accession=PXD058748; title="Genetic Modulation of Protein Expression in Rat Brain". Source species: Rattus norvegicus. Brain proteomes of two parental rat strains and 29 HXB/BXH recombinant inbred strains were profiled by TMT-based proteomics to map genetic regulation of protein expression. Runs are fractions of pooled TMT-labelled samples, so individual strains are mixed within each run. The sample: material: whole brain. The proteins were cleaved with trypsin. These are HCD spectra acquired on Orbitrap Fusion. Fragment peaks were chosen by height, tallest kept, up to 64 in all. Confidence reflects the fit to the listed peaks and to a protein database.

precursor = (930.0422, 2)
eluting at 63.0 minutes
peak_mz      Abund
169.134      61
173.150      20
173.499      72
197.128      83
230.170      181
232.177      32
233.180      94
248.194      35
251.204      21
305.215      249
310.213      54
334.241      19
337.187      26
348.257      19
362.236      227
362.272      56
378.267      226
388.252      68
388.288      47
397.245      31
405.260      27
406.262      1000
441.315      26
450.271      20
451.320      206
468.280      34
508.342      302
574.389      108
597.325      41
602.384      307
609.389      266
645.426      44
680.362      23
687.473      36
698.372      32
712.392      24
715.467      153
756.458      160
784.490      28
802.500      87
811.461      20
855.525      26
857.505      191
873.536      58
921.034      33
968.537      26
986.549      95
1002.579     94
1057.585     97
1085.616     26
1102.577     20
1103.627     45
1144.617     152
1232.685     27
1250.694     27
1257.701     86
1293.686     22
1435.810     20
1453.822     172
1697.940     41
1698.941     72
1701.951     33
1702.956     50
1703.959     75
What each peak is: 406.262 b(1), 602.384 b(3), 508.342 y(2), 609.389 y(3), 305.215 tag ion, 378.267 a(1), 451.320 y(1), 857.505 y(5), 1453.822 y(11), 756.458 y(4), 715.467 b(4), 1144.617 y(8), 574.389 a(3), 1057.585 y(7), 986.549 y(6), 1002.579 b(7), 802.500 b(5), 1257.701 y(9), 197.128 internal-PV, 169.134 internal-PV-CO, 873.536 b(6), 310.213 internal-PVL, 1103.627 b(8), 597.325 internal-PVLSAE, 687.473 a(4), 468.280 internal-PVLSA, 921.034 precursor-H2O^2, 397.245 internal-PVLS, 784.490 b(5)-H2O, 1232.685 b(9)-H2O, 1250.694 b(9), 855.525 b(6)-H2O, 1085.616 b(8)-H2O, 968.537 y(6)-H2O, 1435.810 y(11)-H2O
Possible identities:
  (+304.21)-TPVLSAETFTGK(+304.21) [99%]
Modified residues: a TMTpro tag on the N-terminus and a TMTpro tag on K12
Formula: C72[13C]14H141N15[15N]4O25
Monoisotopic mass: 1858.0697 Da
Precursor mass error: +0.1 ppm
Bonds covered: 10 of 11